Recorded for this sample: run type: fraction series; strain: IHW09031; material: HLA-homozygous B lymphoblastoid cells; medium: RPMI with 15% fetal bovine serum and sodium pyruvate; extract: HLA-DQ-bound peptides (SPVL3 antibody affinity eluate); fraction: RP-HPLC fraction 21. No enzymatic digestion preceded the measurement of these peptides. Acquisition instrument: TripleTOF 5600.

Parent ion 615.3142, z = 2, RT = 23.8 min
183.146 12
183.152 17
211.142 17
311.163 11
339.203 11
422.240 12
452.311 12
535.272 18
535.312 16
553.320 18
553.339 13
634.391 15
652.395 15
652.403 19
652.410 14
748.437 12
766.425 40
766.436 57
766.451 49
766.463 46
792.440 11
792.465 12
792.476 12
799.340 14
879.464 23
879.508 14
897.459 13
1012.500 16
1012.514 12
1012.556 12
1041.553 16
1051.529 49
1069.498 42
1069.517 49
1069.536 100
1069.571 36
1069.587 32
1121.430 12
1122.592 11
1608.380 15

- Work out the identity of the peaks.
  {"b2+": 211.142, "b6+": 553.339, "b7+": 652.403, "b8+": 766.451, "b9+": 897.459, "b10+": 1012.514, "b11+": 1069.536, "b6-H2O+": 535.312, "b7-H2O+": 634.391, "b8-H2O+": 748.437, "b9-H2O+": 879.464, "b11-H2O+": 1051.529, "b12-H2O+": 1122.592, "a2+": 183.152, "a11+": 1041.553, "int. PIGA": 339.203}

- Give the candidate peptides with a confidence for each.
  LPIGATVNMDGAA (confident)

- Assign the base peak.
  m/z 1069.536, ion b11+, the first 11 residues (LPIGATVNMDG), charge 1+.

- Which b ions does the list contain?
  b2, b6, b7, b8, b9, b10 and b11.